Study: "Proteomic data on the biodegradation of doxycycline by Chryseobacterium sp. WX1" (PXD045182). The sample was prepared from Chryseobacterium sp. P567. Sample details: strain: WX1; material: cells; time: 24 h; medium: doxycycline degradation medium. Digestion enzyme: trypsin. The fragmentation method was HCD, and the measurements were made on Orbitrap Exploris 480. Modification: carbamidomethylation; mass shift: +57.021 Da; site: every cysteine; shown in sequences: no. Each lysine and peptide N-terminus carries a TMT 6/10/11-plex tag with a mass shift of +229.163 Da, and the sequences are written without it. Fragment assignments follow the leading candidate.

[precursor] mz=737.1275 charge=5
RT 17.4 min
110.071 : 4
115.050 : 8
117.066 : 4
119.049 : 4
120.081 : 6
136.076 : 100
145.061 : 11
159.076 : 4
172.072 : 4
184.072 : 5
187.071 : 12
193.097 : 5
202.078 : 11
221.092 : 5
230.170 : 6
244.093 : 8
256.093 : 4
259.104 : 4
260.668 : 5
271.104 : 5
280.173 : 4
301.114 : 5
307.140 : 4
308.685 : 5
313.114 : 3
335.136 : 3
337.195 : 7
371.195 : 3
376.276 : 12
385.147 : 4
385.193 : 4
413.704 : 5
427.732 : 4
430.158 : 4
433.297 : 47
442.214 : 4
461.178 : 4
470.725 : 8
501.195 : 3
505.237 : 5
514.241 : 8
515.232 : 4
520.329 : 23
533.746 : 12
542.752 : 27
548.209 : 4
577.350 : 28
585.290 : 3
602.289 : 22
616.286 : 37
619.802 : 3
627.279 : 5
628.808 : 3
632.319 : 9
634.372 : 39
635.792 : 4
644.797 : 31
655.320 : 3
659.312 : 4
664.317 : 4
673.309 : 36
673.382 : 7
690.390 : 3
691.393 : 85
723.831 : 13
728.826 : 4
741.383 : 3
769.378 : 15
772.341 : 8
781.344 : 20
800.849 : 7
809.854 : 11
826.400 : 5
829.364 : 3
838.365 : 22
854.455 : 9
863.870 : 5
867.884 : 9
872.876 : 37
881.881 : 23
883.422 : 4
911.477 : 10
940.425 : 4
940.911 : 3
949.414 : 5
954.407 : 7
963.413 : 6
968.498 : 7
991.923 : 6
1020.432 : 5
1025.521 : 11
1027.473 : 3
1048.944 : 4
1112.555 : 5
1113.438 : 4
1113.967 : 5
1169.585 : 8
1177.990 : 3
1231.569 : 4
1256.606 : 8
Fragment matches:
- 376.276: y1+
- 433.297: y2+
- 520.329: y3+
- 260.668: y3++
- 577.350: y4+
- 634.372: y5+
- 691.393: y6+
- 854.455: y7+
- 427.732: y7++
- 911.477: y8+
- 968.498: y9+
- 1025.521: y10+
- 1112.555: y11+
- 585.290: y12++
- 1256.606: y13+
- 628.808: y13++
- 632.319: b6+
- 769.378: b7+
- 385.193: b7++
- 826.400: b8+
- 413.704: b8++
- 883.422: b9+
- 442.214: b9++
- 470.725: b10++
- 1027.473: b11+
- 514.241: b11++
- 542.752: b12++
- 1231.569: b13+
- 616.286: b13++
- 644.797: b14++
- 673.309: b15++
- 781.344: b17++
- 809.854: b18++
- 838.365: b19++
- 881.881: b20++
- 963.413: b21++
- 991.923: b22++
- 1020.432: b23++
- 1048.944: b24++
- 1177.990: b26++
- 280.173: y4-H2O++
- 308.685: y5-H2O++
- 673.382: y6-H2O+
- 337.195: y6-H2O++
- 619.802: y13-H2O++
- 655.320: y14-H2O++
- 505.237: b11-H2O++
- 533.746: b12-H2O++
- 635.792: b14-H2O++
- 728.826: b16-H2O++
- 772.341: b17-H2O++
- 800.849: b18-H2O++
- 829.364: b19-H2O++
- 872.876: b20-H2O++
- 954.407: b21-H2O++
- 741.383: a7+
- 115.050: internal GG
- 117.066: internal GS-CO
- 145.061: internal GS
- 159.076: internal AS
- 172.072: internal GGG
- 187.071: internal GE
- 193.097: internal YG-CO
- 221.092: internal YG
- 244.093: internal GGE
- 259.104: internal GSGG
- 301.114: internal GGGE
- 335.136: internal YGGG
- 110.071: H immonium
- 120.081: F immonium
- 136.076: Y immonium
- 230.170: cleaved tag
Possible peptides:
1. GGSGGSHGGGSGFGGESGGSYGGGEEASGSGGGYGGGSGK - 0.99
PTMs: only the fixed ones
Calculated monoisotopic mass: 3680.6002 Da
Share of listed intensity explained: 85%
Cleavages seen: 32 of 39
From protein: Keratin, type I cytoskeletal 9 (KRT9, P35527)
Measured neutral mass: 3680.601 Da
Order taken from the database: G1-S6, E16-S17